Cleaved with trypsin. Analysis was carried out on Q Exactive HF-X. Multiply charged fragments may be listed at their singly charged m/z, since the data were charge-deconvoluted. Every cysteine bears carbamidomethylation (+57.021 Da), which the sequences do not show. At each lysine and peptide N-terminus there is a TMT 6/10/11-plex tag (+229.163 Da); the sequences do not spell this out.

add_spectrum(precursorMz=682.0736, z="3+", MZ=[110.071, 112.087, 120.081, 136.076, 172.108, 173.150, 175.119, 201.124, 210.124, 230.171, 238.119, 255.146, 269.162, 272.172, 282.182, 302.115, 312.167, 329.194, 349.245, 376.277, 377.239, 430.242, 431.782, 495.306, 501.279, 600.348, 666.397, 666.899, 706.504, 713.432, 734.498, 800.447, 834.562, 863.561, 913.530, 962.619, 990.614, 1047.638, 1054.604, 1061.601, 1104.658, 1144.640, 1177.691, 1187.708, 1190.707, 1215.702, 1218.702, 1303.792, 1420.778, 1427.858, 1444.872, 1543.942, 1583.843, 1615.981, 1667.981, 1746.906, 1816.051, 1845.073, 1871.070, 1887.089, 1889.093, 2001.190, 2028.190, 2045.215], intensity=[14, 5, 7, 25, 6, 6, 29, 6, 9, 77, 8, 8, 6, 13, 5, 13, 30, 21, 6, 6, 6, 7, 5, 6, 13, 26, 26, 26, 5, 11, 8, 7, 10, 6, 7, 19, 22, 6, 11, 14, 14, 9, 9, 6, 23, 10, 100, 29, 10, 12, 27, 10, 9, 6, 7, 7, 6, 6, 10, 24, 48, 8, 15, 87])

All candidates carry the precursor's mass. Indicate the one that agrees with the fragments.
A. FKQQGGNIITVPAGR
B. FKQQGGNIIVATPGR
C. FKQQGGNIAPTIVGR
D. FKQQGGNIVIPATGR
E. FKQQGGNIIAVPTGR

It is B, FKQQGGNIIVATPGR.

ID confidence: near certain
Identified fragments: y1 175.119; y3 329.194; y4 430.242; y5 501.279; y6 600.348; y7 713.432; y11 1054.604; y14 1667.981; b1 377.239; b2 734.498; b3++ 431.782; b4 990.614; b5 1047.638; b6 1104.658; b7 1218.702; b8++ 666.397; b9 1444.872; b10 1543.942; y3-NH3 312.167; a1 349.245; a2 706.504; a3 834.562; a4 962.619; a7 1190.707; imm R-NH3 112.087; imm F 120.081; intact tag 230.171; b8++ isotope 666.899